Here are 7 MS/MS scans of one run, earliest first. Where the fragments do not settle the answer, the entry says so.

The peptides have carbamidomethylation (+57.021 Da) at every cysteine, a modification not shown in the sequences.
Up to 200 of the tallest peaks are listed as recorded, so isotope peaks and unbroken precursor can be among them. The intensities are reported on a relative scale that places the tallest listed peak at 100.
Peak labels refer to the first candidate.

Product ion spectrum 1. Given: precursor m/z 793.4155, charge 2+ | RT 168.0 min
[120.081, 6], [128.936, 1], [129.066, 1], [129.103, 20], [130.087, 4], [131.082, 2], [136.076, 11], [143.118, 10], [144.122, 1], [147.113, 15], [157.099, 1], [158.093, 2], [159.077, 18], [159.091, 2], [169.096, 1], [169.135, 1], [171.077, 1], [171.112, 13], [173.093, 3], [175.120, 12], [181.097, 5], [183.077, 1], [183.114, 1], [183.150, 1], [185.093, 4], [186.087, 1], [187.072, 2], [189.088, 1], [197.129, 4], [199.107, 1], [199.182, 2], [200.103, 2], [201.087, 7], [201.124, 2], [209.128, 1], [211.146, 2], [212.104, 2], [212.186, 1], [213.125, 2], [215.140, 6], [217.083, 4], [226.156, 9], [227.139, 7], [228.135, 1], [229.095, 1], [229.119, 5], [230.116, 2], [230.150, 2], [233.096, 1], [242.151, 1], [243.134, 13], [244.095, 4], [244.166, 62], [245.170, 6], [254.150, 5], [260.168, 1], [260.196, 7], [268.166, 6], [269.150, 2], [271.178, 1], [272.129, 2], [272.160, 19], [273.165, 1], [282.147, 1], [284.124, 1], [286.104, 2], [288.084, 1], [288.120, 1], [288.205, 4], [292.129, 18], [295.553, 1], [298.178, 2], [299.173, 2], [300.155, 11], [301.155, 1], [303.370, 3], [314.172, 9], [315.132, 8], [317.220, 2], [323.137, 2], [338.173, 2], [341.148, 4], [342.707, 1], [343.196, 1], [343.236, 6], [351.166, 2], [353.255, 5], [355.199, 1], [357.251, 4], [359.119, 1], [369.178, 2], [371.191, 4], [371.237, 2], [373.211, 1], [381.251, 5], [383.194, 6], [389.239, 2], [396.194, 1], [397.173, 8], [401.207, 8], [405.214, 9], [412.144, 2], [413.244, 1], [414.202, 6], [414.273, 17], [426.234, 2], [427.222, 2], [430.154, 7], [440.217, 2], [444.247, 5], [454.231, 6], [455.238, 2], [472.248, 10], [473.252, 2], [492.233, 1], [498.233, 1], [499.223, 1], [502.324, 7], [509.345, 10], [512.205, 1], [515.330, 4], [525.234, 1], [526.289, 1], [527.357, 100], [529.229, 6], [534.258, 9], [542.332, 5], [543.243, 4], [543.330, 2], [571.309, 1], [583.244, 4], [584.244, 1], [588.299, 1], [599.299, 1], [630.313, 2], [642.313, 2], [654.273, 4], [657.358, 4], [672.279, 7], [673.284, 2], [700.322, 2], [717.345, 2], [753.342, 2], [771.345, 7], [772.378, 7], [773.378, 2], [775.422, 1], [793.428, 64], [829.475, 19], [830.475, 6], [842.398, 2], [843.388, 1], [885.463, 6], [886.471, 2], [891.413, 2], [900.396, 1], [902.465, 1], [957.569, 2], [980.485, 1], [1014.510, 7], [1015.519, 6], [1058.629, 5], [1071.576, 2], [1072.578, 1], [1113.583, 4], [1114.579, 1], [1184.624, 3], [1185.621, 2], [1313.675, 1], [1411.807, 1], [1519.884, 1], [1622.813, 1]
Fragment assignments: y1 = 147.113, y2 = 244.166, y3 = 343.236, y4 = 414.273, y6 = 542.332, y7 = 657.358, y8 = 772.378, y9 = 885.463, y10 = 1014.510, y11 = 1113.583, y12 = 1184.624, y13 = 1313.675, b2 = 159.077, b3 = 272.160, b4 = 401.207, b5 = 472.248, b6 = 571.309, y1-H2O = 129.103, y1-NH3 = 130.087, y2-H2O = 226.156, y2-NH3 = 227.139, b3-H2O = 254.150, b4-H2O = 383.194, b5-H2O = 454.231, a2 = 131.082, a4 = 373.211, a5 = 444.247, internal-GAA = 200.103, internal-AAV = 242.151, internal-DGA = 244.095, internal-AVP = 268.166, internal-GLE-H2O = 282.147, internal-DDG = 288.084, internal-GAAV = 299.173, internal-GLE = 300.155, internal-LEA = 314.172, internal-DGAA = 315.132, internal-DDGA = 359.119, internal-GLEA = 371.191, internal-LEAV = 413.244, y2 13C = 245.170, b3 13C = 273.165, b5-H2O 13C = 455.238, b5 13C = 473.252, y6 13C = 543.330, y8 13C = 773.378, y9 13C = 886.471, y10 13C = 1015.519, y11 13C = 1114.579, y12 13C = 1185.621
Possible peptides:
#1 TGLEAVELDDGAAVPK isolated at M+1 (confident)

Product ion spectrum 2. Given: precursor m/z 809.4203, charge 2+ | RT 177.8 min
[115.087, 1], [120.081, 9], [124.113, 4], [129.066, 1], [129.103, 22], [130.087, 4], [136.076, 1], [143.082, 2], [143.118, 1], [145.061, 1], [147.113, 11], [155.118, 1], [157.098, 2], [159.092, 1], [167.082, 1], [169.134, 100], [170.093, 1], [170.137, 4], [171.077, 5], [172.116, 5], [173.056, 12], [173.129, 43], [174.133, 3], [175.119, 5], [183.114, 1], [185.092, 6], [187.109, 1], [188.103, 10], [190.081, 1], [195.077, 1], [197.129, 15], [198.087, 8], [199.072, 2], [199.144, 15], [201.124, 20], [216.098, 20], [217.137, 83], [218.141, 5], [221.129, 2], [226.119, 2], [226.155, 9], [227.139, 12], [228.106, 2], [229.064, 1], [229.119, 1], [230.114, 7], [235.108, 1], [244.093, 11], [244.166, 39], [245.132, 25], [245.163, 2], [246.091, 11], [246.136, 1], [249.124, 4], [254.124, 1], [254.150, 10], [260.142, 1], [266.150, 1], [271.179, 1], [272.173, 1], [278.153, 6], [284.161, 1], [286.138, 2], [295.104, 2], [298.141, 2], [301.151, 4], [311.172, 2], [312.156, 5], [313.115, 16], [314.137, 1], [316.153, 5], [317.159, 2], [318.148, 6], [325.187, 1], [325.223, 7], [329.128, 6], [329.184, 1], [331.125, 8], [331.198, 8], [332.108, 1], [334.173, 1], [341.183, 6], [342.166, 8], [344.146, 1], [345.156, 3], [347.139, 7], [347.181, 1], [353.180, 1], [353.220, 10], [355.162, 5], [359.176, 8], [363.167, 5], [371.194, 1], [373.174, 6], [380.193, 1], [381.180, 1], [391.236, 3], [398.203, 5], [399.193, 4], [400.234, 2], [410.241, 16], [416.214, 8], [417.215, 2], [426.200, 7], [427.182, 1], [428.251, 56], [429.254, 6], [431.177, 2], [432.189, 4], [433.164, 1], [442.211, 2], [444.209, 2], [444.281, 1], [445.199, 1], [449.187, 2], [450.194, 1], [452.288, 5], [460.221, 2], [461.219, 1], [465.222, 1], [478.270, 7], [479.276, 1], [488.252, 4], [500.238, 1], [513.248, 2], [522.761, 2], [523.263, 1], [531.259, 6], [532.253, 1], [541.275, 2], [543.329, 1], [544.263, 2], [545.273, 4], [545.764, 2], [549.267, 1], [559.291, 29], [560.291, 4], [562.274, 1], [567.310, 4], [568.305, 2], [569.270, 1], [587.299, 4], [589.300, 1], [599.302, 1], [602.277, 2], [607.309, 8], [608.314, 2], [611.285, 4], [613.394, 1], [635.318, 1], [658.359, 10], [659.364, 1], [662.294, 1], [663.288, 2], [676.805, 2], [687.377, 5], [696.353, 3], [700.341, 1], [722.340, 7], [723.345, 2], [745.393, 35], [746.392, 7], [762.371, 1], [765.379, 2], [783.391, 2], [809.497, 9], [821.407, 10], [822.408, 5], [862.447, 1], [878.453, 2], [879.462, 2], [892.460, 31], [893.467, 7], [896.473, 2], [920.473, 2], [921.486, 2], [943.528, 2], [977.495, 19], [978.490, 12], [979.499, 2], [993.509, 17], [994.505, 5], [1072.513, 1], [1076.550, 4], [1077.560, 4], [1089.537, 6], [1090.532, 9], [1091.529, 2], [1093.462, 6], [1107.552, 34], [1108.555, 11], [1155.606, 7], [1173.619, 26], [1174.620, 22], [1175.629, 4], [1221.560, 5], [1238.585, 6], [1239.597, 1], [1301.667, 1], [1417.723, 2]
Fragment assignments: y1 = 147.113, y2 = 278.153, y3 = 391.236, y4 = 478.270, y5 = 607.309, y6 = 722.340, y7 = 821.407, y8 = 920.473, y9 = 977.495, y11 = 1173.619, y13 = 1301.667, b2 = 201.124, b3 = 316.153, b4 = 373.174, b5 = 444.209, y1-H2O = 129.103, y1-NH3 = 130.087, y2-H2O = 260.142, y5-H2O = 589.300, y11-H2O = 1155.606, y14-NH3²⁺ = 700.341, b2-H2O = 183.114, b3-H2O = 298.141, b4-H2O = 355.162, b5-H2O = 426.200, a2 = 173.129, a5 = 416.214, a2 13C = 174.133, b3 13C = 317.159, a5 13C = 417.215, y4 13C = 479.276, y5 13C = 608.314, y6 13C = 723.345, y7 13C = 822.408, y9 13C = 978.490, y9 13C2 = 979.499, y11 13C = 1174.620, y11 13C2 = 1175.629
Possible peptides:
#1 SLDGAPVGVVDESLMK isolated at M+1 (confident)

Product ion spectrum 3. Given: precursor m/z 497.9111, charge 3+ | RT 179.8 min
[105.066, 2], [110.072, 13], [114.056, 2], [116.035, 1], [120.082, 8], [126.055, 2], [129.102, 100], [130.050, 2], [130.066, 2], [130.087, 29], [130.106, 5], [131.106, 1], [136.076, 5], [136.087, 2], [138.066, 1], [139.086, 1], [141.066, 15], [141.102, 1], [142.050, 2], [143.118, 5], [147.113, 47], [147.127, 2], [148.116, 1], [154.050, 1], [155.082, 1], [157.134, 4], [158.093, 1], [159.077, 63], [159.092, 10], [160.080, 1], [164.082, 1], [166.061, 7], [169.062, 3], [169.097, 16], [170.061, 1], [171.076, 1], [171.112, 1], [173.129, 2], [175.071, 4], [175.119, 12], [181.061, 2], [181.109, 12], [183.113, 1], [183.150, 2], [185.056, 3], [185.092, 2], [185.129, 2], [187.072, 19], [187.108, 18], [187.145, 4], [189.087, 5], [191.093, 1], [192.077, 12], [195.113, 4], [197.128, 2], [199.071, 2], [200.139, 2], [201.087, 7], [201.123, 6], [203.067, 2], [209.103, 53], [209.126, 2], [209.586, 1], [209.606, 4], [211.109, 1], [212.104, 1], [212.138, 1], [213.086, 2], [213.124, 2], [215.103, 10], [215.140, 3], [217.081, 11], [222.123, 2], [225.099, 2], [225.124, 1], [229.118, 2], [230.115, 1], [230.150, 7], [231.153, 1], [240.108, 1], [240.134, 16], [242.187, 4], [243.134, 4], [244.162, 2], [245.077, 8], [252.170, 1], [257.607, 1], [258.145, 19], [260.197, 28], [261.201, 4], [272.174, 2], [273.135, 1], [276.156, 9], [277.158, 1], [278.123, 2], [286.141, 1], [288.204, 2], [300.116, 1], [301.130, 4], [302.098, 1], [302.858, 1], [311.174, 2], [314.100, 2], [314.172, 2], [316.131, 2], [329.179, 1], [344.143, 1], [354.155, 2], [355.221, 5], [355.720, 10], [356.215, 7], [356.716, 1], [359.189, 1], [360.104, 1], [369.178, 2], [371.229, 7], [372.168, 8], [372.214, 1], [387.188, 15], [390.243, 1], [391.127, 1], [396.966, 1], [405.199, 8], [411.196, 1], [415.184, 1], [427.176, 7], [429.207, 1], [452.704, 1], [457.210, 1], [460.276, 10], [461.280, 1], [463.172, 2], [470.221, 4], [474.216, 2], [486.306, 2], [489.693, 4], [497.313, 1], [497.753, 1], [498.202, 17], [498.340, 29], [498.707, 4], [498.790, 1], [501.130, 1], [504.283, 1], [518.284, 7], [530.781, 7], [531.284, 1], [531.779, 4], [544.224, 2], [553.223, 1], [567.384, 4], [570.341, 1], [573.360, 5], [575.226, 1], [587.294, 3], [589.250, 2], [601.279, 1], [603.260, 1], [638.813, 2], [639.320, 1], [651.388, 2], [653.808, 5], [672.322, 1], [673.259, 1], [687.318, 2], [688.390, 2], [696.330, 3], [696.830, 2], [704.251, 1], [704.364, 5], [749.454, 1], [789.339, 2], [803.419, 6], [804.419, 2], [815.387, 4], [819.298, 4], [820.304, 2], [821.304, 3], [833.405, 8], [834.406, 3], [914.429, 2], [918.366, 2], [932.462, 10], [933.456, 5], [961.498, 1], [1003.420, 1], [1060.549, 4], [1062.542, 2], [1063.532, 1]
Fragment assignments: y1 = 147.113, y2 = 260.197, y4 = 460.276, y5 = 573.360, y6 = 688.390, y7 = 803.419, y8 = 932.462, y9 = 1060.549, y9²⁺ = 530.781, y11²⁺ = 638.813, y12²⁺ = 696.330, b2 = 215.103, b8 = 918.366, y1-H2O = 129.102, y1-NH3 = 130.087, y2-H2O = 242.187, y3-H2O = 371.229, y3-NH3 = 372.214, y12-H2O²⁺ = 687.318, a2 = 187.108, internal-IAE = 314.172, internal-DDI = 344.143, internal-EDD = 360.104, internal-EKE-H2O = 369.178, internal-EKE = 387.188, internal-DDIA = 415.184, y1 13C = 148.116, y2 13C = 261.201, y4 13C = 461.280, y9²⁺ 13C = 531.284, y11²⁺ 13C = 639.320, y12²⁺ 13C = 696.830, y7 13C = 804.419
Possible peptides:
#1 VDSEKEDDIAELK isolated at M+1 (confident)

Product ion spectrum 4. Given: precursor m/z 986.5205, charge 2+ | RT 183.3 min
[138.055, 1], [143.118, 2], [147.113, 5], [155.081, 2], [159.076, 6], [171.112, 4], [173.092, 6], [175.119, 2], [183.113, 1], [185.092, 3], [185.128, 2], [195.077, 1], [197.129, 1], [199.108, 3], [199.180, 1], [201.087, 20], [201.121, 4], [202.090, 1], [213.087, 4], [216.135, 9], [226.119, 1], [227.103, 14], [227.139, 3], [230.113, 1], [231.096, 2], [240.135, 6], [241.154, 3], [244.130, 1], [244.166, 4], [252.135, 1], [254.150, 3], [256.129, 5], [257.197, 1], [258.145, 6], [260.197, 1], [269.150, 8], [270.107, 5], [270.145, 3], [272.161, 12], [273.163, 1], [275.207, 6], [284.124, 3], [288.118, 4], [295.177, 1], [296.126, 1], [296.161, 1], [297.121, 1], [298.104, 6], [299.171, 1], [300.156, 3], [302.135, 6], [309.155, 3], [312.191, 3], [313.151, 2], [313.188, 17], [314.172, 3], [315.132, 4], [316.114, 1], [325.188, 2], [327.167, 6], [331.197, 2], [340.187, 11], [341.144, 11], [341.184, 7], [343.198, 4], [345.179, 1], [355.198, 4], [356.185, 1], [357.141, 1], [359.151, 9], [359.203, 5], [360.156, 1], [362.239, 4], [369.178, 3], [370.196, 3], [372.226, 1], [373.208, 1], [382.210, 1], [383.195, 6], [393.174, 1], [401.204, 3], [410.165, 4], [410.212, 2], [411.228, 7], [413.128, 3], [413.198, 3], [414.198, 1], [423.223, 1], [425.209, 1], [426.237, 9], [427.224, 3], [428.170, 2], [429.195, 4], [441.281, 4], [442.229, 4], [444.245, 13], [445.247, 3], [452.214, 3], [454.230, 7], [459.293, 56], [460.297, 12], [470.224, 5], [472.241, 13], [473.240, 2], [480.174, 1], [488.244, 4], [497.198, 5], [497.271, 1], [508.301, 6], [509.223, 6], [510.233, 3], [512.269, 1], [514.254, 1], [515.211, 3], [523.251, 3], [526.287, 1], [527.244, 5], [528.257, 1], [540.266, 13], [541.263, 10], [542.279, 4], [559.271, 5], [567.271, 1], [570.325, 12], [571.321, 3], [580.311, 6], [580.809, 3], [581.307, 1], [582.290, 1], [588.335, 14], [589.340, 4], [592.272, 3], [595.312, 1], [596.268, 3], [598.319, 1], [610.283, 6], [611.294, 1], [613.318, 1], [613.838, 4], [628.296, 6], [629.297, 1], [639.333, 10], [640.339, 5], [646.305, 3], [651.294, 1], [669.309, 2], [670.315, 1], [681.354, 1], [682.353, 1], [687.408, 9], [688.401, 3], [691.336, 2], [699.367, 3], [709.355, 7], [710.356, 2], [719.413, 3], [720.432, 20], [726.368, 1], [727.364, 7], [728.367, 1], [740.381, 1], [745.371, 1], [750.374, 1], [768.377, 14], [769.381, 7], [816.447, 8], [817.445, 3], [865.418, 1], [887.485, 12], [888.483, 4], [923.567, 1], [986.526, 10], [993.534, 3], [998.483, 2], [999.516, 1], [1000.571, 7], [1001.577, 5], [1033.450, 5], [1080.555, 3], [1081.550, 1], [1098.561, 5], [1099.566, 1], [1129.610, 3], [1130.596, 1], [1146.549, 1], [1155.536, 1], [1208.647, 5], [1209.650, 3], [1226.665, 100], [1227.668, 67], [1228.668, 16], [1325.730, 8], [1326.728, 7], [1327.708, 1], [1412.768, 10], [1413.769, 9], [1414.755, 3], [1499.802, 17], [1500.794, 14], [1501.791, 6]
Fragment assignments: y1 = 147.113, y2 = 275.207, y3 = 362.239, y4 = 459.293, y5 = 588.335, y6 = 687.408, y7 = 816.447, y8 = 887.485, y9 = 1000.571, y10 = 1129.610, y11 = 1226.665, y11²⁺ = 613.838, y12 = 1325.730, y13 = 1412.768, y14 = 1499.802, b2 = 201.087, b3 = 302.135, b5 = 472.241, b6 = 559.271, b7 = 646.305, b8 = 745.371, y2-H2O = 257.197, y4-H2O = 441.281, y5-H2O = 570.325, y11-H2O = 1208.647, b3-H2O = 284.124, b4-H2O = 341.144, b5-H2O = 454.230, b7-H2O = 628.296, b8-H2O = 727.364, a2 = 173.092, a5 = 444.245, internal-GL-CO = 143.118, internal-TG = 159.076, internal-GL = 171.112, internal-PS = 185.092, internal-IA = 185.128, internal-VP = 197.129, internal-PE-CO = 199.108, internal-ET-H2O = 213.087, internal-SK = 216.135, internal-PE = 227.103, internal-ET = 231.096, internal-GLS-H2O = 240.135, internal-TGL-H2O = 254.150, internal-GLS = 258.145, internal-ETG-H2O = 270.107, internal-TGL = 272.161, internal-ETG = 288.118, internal-PSK-H2O = 295.177, internal-EIA-H2O = 296.161, internal-AEV = 300.156, internal-PSK = 313.188, internal-EIA = 314.172, internal-PEI = 340.187, internal-GLSS = 345.179, internal-ETGL = 401.204, internal-AEVE = 429.195, internal-EPSK = 442.229, internal-PEIAE = 540.266, internal-PEIAEV = 639.333, b2 13C = 202.090, internal-TGL 13C = 273.163, a5 13C = 445.247, y4 13C = 460.297, b5 13C = 473.240, y5 13C = 589.340, b7-H2O 13C = 629.297, internal-PEIAEV 13C = 640.339, b8-H2O 13C = 728.367, y7 13C = 817.445, y8 13C = 888.483, y9 13C = 1001.577, y11-H2O 13C = 1209.650, y11 13C = 1227.668, y11 13C2 = 1228.668, y12 13C = 1326.728, y13 13C = 1413.769, y14 13C = 1500.794, y14 13C2 = 1501.791
Possible peptides:
#1 AETGLSSVPEIAEVEPSKK isolated at M+1 (confident)

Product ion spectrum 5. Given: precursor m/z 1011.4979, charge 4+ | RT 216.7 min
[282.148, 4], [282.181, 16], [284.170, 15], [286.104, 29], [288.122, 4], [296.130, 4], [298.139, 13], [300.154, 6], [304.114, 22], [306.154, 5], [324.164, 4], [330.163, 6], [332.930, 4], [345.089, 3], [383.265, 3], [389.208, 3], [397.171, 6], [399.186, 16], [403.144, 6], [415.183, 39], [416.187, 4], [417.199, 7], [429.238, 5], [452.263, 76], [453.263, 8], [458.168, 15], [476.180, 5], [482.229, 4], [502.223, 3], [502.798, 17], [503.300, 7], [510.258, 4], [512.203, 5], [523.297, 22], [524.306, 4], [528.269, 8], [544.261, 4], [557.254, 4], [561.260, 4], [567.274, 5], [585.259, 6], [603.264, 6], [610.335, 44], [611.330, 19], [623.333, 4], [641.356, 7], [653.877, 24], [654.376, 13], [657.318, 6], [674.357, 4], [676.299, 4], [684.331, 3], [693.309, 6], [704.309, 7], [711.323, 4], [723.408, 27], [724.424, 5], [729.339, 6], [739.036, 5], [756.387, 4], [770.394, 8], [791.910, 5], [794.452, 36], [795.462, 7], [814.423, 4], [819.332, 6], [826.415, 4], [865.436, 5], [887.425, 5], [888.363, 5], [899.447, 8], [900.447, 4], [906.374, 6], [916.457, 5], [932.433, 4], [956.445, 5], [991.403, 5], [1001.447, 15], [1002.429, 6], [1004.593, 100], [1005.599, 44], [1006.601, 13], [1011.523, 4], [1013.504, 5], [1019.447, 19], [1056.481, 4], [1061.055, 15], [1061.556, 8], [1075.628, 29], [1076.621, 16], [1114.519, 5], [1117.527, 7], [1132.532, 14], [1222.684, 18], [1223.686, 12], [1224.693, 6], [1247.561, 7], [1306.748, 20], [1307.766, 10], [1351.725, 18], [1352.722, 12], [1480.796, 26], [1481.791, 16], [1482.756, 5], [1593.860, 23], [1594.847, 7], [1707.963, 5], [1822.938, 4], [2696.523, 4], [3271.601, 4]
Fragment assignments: y2 = 284.170, y4 = 452.263, y5 = 523.297, y6 = 610.335, y7 = 723.408, y8 = 794.452, y10 = 1004.593, y10²⁺ = 502.798, y11 = 1075.628, y12 = 1222.684, y13 = 1351.725, y14 = 1480.796, y15 = 1593.860, y20²⁺ = 1061.055, b3 = 304.114, b4 = 417.199, b7 = 704.309, b8 = 819.332, b9 = 906.374, b10 = 1019.447, b11 = 1132.532, b12 = 1247.561, y8-NH3²⁺ = 389.208, b3-H2O = 286.104, b4-H2O = 399.186, b6-H2O = 557.254, b9-H2O = 888.363, b10-H2O = 1001.447, b11-H2O = 1114.519, internal-API = 282.181, internal-PTT = 300.154, internal-PAH = 306.154, internal-TDL = 330.163, internal-TGED = 403.144, internal-PTTD = 415.183, internal-IDCS = 476.180, internal-PTTDL = 528.269, internal-PTTD 13C = 416.187, y4 13C = 453.263, y10²⁺ 13C = 503.300, y8 13C = 795.462, y10 13C = 1005.599, y10 13C2 = 1006.601, y20²⁺ 13C = 1061.556, y12 13C = 1223.686, y12 13C2 = 1224.693, y13 13C = 1352.722, y14 13C = 1481.791
Possible peptides:
#1 TDSLTGEDSLIDCSLLSNPTTDLLEEFAPIAISAPAHK isolated at M+1 (tentative)
#2 TDSLTGEDSLIDCSLLSN(+0.98)PTTDLLEEFAPIAISAPAHK (tentative)
A deamidated peptide is hard to tell from a heavier isotope of the unmodified one.

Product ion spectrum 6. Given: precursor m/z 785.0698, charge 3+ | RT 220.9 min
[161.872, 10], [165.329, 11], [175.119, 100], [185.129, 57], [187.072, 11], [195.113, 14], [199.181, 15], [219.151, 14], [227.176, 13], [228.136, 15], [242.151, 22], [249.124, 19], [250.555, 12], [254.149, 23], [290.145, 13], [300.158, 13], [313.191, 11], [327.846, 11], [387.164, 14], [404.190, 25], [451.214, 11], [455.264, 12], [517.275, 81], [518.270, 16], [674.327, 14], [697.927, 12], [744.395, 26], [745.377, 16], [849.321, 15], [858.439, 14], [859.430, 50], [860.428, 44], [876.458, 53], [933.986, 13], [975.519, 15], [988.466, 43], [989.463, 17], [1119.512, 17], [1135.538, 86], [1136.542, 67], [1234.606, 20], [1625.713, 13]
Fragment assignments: y1 = 175.119, y2 = 290.145, y3 = 404.190, y4 = 517.275, y6 = 744.395, y7 = 859.430, y8 = 988.466, y9 = 1135.538, y10 = 1234.606, b2 = 185.129, b5 = 518.270, b9 = 876.458, y3-NH3 = 387.164, b9-H2O = 858.439, internal-EG = 187.072, internal-LL-CO = 199.181, internal-LL = 227.176, internal-QV = 228.136, internal-LQ = 242.151, internal-LEG = 300.158, internal-NLLN = 455.264, y7 13C = 860.428, y8 13C = 989.463, y9 13C = 1136.542
Possible peptides:
#1 ALEGFSGTLLQVFEDNLLNDR isolated at M+2 (fairly confident)

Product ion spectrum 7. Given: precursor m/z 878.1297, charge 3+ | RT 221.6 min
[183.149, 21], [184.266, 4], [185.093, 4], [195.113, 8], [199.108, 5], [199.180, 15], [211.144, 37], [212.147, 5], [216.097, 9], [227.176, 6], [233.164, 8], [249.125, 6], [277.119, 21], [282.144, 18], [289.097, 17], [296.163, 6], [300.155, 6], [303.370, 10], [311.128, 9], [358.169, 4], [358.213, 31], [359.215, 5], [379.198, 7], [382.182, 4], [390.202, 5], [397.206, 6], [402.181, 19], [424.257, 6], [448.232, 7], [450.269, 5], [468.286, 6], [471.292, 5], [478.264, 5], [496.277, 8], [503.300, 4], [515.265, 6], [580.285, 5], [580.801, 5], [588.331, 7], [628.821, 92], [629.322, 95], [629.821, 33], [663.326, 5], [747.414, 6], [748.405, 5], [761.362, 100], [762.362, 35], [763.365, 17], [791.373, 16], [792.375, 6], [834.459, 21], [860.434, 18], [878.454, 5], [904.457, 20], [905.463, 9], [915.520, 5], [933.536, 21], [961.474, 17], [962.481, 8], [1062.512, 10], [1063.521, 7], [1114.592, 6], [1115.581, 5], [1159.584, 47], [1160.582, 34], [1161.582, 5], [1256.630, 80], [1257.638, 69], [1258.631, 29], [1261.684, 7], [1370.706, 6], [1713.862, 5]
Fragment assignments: y3 = 448.232, y6 = 761.362, y7 = 860.434, y8 = 961.474, y9 = 1062.512, y10 = 1159.584, y10²⁺ = 580.285, y11 = 1256.630, y11²⁺ = 628.821, b2 = 277.119, b3 = 390.202, b6 = 791.373, b7 = 904.457, b9 = 1114.592, b10 = 1261.684, a2 = 249.125, internal-LP-CO = 183.149, internal-PS = 185.093, internal-PP = 195.113, internal-PT = 199.108, internal-LL-CO = 199.180, internal-LP = 211.144, internal-LL = 227.176, internal-PTT-H2O = 282.144, internal-CQ = 289.097, internal-PPT = 296.163, internal-PTT = 300.155, internal-PLF = 358.213, internal-PPTT = 397.206, internal-LCQ = 402.181, internal-PPTTV = 496.277, internal-LCQL = 515.265, internal-LP 13C = 212.147, internal-PLF 13C = 359.215, y11²⁺ 13C = 629.322, y11²⁺ 13C2 = 629.821, y6 13C = 762.362, y6 13C2 = 763.365, b6 13C = 792.375, b7 13C = 905.463, y8 13C = 962.481, y9 13C = 1063.521, y10 13C = 1160.582, y10 13C2 = 1161.582, y11 13C = 1257.638, y11 13C2 = 1258.631
Possible peptides:
#1 FELCQLLPLFLPPTTVPSECLR isolated at M+2 (confident)

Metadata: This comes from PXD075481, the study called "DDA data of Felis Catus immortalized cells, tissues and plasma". Material from Felis catus was analysed. Resource study building a PeptideAtlas of the domestic cat proteome from immortalized feline cell lines, several tissues and serum using DDA proteomics. Tissues come from a single healthy cat, acquired as technical replicate runs; the aim is identification coverage, not comparison between groups. Experimental condition: material: brain tissue; health: healthy. The proteins underwent trypsin digestion. Acquisition details: instrument Q Exactive HF, fragmentation HCD.